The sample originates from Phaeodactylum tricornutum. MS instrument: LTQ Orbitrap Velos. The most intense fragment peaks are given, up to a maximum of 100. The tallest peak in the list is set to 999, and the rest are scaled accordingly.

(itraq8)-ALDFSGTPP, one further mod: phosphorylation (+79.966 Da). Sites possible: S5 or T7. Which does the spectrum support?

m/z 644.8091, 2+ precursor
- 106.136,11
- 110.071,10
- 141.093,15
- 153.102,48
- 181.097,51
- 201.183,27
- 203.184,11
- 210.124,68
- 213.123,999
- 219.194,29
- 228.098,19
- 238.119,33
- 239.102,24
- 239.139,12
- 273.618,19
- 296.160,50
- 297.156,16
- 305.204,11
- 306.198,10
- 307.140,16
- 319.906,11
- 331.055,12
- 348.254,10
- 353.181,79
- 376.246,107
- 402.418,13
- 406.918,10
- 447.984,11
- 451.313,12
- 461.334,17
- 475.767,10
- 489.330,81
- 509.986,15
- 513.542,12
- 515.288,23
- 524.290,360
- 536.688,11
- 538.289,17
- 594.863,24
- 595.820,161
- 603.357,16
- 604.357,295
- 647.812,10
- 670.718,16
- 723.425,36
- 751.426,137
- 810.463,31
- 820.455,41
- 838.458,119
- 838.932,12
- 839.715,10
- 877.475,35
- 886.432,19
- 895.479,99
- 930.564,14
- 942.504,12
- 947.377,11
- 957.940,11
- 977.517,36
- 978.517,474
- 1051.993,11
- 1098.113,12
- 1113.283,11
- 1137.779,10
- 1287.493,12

Modified at T7: (itraq8)-ALDFSGT(ph)PP. When tested against b5 at 838.458 and b6 at 895.479, the placement at T7 holds and the placement at S5 does not.

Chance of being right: 0.99
Assignments:
| m/z | ion |
|---|---|
| 213.123 | y2 |
| 978.517 | b7-H3PO4 |
| 604.357 | b3 |
| 595.820 | p-H3PO4 2+ |
| 751.426 | b4 |
| 838.458 | b5 |
| 376.246 | b1 |
| 895.479 | b6 |
| 489.330 | b2 |
| 353.181 | y4-H3PO4 |
| 296.160 | y3-H3PO4 |
| 820.455 | b5-H2O |
| 723.425 | a4 |
| 877.475 | b6-H2O |
| 810.463 | a5 |
| 461.334 | a2 |
| 348.254 | a1 |